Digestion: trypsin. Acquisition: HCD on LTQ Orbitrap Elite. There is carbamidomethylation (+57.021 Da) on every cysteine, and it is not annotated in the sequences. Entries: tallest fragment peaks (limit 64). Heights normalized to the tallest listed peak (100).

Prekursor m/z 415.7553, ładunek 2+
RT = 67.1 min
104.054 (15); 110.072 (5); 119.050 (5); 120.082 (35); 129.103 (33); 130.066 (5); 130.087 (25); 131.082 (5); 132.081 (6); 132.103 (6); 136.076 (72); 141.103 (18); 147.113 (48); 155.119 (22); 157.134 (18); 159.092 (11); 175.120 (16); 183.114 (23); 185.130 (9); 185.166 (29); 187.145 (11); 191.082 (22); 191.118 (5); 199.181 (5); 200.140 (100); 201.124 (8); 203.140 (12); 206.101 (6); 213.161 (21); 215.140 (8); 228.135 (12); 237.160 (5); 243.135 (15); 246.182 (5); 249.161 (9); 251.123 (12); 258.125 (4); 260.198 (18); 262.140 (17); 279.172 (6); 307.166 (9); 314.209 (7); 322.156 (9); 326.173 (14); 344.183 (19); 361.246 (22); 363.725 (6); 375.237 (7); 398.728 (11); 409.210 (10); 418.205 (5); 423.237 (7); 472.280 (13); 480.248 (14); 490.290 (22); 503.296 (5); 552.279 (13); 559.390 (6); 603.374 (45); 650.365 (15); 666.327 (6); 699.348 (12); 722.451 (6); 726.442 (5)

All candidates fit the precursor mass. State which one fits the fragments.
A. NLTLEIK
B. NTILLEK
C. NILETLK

C fits best. The b and y ions that match come to 4 for A, 1 for B and 6 for C.

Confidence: firm
Identified fragments: 200.140 -> a2; 147.113 -> y1; 603.374 -> y5; 129.103 -> y1-H2O; 130.087 -> y1-NH3; 361.246 -> y3; 490.290 -> y4; 344.183 -> internal LET; 260.198 -> y2; 326.173 -> internal LET-H2O; 472.280 -> y4-H2O; 228.135 -> b2